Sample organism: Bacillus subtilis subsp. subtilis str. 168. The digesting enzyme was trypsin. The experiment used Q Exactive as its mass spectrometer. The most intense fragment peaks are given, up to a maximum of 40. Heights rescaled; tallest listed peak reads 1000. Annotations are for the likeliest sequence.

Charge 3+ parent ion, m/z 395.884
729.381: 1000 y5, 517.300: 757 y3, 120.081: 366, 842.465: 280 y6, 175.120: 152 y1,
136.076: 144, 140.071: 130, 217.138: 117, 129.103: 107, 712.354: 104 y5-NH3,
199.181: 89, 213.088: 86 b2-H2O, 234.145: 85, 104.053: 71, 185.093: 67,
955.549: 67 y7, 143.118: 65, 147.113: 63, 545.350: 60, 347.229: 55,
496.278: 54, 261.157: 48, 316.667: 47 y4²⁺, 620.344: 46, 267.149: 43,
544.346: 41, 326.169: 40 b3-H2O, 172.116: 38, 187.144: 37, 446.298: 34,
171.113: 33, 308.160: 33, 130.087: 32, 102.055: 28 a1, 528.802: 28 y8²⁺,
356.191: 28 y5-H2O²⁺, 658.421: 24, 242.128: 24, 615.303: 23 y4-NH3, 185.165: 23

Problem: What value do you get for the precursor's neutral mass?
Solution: In daltons, 1184.630, from (m/z − 1.00728) × 3.

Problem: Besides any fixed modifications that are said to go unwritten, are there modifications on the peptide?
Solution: Negative.

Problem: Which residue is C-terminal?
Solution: Arginine, symbol R.

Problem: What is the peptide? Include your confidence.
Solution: ETIIPDWRR (99%)

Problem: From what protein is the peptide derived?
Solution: Putative ribosomal N-acetyltransferase YdaF (ydaF, P96579), residues 52 to 60.

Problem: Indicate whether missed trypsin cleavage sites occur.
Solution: 1, C-terminal to R8.